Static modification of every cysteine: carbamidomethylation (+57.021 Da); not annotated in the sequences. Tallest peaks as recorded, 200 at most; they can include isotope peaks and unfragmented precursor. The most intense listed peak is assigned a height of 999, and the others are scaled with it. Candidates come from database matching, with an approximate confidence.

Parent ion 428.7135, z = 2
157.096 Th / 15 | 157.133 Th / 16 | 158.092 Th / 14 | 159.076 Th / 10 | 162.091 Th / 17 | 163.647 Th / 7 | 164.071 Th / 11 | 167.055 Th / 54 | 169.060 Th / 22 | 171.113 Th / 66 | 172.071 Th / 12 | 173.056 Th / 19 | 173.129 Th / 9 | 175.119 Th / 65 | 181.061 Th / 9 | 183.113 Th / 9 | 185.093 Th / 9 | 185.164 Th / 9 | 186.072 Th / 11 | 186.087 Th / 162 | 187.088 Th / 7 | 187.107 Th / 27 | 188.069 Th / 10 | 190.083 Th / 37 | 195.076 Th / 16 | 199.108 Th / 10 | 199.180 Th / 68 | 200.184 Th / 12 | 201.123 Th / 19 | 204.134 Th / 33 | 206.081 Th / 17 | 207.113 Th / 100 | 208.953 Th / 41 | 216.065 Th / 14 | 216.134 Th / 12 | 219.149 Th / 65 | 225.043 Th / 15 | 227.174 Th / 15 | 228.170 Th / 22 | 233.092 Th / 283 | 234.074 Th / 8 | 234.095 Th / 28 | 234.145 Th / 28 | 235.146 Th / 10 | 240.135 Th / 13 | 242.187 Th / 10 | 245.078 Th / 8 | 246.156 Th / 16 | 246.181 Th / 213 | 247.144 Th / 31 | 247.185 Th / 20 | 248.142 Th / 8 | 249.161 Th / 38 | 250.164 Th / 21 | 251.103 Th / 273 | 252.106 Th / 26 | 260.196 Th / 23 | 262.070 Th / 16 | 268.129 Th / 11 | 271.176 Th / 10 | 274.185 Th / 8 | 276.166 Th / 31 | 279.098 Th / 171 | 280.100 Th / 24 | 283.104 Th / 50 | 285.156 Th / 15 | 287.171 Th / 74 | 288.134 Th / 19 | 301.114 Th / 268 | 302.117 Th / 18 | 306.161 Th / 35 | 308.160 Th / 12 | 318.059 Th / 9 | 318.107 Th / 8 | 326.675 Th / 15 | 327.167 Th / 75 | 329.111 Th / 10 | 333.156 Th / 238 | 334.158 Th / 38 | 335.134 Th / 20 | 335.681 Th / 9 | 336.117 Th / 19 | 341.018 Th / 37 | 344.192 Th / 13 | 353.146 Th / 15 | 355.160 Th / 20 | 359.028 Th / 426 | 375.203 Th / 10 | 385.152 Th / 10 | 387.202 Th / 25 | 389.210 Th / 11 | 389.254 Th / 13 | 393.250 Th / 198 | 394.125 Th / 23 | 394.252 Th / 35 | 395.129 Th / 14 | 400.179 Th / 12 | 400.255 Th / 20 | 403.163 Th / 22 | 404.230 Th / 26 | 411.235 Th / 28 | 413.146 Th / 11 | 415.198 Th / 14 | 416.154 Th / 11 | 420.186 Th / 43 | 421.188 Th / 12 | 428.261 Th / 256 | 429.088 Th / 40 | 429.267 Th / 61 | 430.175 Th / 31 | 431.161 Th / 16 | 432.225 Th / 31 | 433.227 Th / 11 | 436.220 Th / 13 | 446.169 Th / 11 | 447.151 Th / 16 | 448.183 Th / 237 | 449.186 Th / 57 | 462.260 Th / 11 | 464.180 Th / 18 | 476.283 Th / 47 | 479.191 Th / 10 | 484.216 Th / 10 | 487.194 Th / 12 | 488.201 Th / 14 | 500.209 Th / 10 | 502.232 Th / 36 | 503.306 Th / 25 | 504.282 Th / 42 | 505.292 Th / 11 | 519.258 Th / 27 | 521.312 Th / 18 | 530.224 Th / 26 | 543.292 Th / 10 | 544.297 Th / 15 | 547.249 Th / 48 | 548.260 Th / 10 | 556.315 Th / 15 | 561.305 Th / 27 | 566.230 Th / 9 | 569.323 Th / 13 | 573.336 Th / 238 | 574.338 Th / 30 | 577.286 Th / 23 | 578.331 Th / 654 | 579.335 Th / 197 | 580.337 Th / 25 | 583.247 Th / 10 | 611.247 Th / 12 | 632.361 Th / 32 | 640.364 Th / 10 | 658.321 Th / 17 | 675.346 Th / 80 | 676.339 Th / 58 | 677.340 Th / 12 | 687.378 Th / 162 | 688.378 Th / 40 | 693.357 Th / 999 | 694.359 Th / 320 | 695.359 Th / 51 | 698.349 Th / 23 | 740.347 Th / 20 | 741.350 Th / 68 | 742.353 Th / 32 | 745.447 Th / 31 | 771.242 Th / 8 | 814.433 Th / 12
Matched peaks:
| m/z | ion |
|---|---|
| 246.181 | y2 +VK |
| 393.250 | y3 +F |
| 521.312 | y4 +Q |
| 578.331 | y5 +G |
| 693.357 | y6 +D |
| 279.098 | b2 +YD |
| 336.117 | b3 +G |
| 464.180 | b4 +Q |
| 611.247 | b5 +F |
| 228.170 | y2-H2O |
| 504.282 | y4-NH3 |
| 561.305 | y5-NH3 |
| 675.346 | y6-H2O |
| 318.107 | b3-H2O |
| 446.169 | b4-H2O |
| 447.151 | b4-NH3 |
| 251.103 | a2 |
| 583.247 | a5 |
| 158.092 | int GQ-CO |
| 173.056 | int DG |
| 186.087 | int GQ |
| 219.149 | int FV-CO |
| 247.144 | int FV |
| 301.114 | int DGQ |
| 333.156 | int GQF |
| 375.203 | int QFV |
| 432.225 | int GQFV |
| 448.183 | int DGQF |
| 247.185 | y2 M+1 |
| 252.106 | a2 M+1 |
| 280.100 | b2 M+1 |
| 302.117 | int DGQ M+1 |
| 334.158 | int GQF M+1 |
| 394.252 | y3 M+1 |
| 433.227 | int GQFV M+1 |
| 449.186 | int DGQF M+1 |
| 579.335 | y5 M+1 |
| 580.337 | y5 M+2 |
| 694.359 | y6 M+1 |
| 695.359 | y6 M+2 |
Sequence: YDGQFVK (0.99)
Modified residues: none | Elemental formula: C40H57N9O12 | Calculated mass: 855.4127 Da | Backbone bonds with an ion: 5 of 6 | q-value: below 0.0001 | Organism: Aquifex aeolicus | Neutral mass: 855.412 Da

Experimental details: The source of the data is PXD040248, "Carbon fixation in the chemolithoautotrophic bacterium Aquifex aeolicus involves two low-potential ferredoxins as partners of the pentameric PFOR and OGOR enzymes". The analysed material came from Aquifex aeolicus. Conditions of this sample: strain: VF5; material: cells; medium: SME mineral medium with thiosulfate under H2/CO2; time: late exponential phase; extract: total protein extract (5% SDS), S-Trap digestion. Protein cleavage by trypsin. The instrument in this experiment was Q Exactive; ions were fragmented by HCD.